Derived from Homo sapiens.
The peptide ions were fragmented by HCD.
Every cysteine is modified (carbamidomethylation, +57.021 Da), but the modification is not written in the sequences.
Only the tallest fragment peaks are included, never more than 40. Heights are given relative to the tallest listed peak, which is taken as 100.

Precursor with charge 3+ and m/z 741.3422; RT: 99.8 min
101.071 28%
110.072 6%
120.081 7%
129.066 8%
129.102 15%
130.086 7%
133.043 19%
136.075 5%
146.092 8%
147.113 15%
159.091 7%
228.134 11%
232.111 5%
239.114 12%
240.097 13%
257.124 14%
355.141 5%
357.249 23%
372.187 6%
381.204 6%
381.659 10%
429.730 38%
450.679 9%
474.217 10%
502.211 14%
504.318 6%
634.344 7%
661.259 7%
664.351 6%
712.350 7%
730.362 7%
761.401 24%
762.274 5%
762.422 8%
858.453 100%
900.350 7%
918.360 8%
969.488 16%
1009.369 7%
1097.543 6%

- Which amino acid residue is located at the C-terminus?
  K = lysine.

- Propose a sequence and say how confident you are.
  TGVNCETSCVQQPPCFPLK
Posterior probability: 99%

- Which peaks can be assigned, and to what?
  101.071 immonium Q; 120.081 immonium F; 129.102 y(1)-H2O; 130.086 y(1)-NH3; 133.043 immonium C(cam); 147.113 y(1); 228.134 int VQ; 257.124 int QQ; 355.141 int PPC; 357.249 y(3); 372.187 b(4); 381.204 y(6)++; 429.730 y(7)++; 502.211 int PPCF; 504.318 y(4); 661.259 b(6); 664.351 y(5); 712.350 int PPCFPL; 761.401 y(6); 858.453 y(7); 969.488 y(8)-NH3; 1009.369 b(9); 1097.543 y(9)-NH3

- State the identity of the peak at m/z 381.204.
  Identity of m/z 381.204: y(6)++ - the last 6 residues (PCFPLK), charge 2+.

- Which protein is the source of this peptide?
  Myeloperoxidase (MPO, P05164), residues 277 to 295.

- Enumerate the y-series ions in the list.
  y1, y3, y4, y5, y6 and y7.